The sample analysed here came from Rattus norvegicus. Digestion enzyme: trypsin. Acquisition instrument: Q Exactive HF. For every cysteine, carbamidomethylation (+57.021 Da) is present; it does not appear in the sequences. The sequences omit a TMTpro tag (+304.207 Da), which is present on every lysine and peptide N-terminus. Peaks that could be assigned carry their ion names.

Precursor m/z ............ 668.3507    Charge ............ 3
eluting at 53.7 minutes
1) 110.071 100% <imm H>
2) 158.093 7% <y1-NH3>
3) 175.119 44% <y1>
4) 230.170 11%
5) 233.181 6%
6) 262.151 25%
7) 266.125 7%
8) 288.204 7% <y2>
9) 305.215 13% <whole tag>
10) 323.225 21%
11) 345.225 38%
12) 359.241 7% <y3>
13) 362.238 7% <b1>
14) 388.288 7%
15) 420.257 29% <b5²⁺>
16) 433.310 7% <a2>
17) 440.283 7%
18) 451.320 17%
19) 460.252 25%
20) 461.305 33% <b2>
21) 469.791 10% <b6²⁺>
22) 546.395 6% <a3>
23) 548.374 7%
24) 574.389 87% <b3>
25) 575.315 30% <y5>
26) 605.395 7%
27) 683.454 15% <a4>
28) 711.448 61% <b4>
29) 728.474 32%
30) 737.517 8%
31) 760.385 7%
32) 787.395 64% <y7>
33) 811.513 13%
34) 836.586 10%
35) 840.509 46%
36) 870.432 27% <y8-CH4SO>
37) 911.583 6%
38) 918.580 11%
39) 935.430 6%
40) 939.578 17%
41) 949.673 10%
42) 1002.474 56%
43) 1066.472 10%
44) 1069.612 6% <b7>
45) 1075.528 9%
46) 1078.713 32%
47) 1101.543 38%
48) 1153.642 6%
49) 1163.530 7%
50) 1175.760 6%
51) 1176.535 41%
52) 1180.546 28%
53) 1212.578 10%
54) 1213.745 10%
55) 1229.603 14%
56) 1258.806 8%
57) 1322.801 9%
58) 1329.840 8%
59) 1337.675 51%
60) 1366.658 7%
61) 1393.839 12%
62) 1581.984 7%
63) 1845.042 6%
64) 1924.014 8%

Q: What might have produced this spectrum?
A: GVLHQVMM(ox)PDSEALR (fairly high, 90%); GVLHQVM(ox)MPDSEALR (very low, 10%)